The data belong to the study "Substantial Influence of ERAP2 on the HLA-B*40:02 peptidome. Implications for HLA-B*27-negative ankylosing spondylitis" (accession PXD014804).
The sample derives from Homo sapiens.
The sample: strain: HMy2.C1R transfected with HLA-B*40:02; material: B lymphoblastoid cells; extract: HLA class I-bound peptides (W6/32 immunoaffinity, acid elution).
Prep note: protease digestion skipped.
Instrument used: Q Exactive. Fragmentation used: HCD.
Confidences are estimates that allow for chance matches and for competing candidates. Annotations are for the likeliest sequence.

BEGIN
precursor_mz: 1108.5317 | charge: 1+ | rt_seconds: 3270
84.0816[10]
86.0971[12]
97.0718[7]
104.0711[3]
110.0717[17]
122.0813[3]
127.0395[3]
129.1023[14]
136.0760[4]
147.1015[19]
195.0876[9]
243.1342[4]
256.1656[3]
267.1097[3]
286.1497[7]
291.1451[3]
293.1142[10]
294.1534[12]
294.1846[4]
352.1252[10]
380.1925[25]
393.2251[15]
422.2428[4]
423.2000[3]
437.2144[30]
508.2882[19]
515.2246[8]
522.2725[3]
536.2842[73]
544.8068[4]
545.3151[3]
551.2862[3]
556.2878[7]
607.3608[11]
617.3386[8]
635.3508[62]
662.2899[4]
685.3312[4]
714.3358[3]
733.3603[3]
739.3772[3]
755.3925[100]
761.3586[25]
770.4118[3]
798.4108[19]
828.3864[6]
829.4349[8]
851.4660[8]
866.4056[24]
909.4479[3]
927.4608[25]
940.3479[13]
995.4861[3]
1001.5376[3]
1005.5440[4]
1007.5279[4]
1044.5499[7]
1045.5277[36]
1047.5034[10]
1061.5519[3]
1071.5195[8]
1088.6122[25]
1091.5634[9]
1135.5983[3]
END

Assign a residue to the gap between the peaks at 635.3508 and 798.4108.
The interval measures 163.0600 and matches tyrosine (Y), residue mass 163.0633.

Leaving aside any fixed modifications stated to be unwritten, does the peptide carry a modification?
No, there is none to report.

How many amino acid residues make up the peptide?
A total of 9 residues.

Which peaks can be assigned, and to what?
[(866.4056, "y_7"), (243.1342, "b_2"), (380.1925, "b_3"), (437.2144, "b_4"), (536.2842, "b_5"), (635.3508, "b_6"), (798.4108, "b_7"), (927.4608, "b_8"), (293.1142, "y_2-H2O"), (617.3386, "b_6-H2O"), (909.4479, "b_8-H2O"), (508.2882, "a_5"), (607.3608, "a_6"), (256.1656, "internal GVV"), (393.2251, "internal HGVV"), (423.2000, "internal EHGV"), (86.0971, "immonium L/I"), (110.0717, "immonium H"), (136.0760, "immonium Y")]

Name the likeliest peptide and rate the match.
LEHGVVYEY
Posterior probability: 99%

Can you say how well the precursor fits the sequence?
Theoretical m/z = 1108.5310, thus error = +0.7 ppm.

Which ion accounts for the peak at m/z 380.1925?
Ion b_3 is the peak at m/z 380.1925: the first 3 residues (LEH), charge 1+.

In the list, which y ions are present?
y7.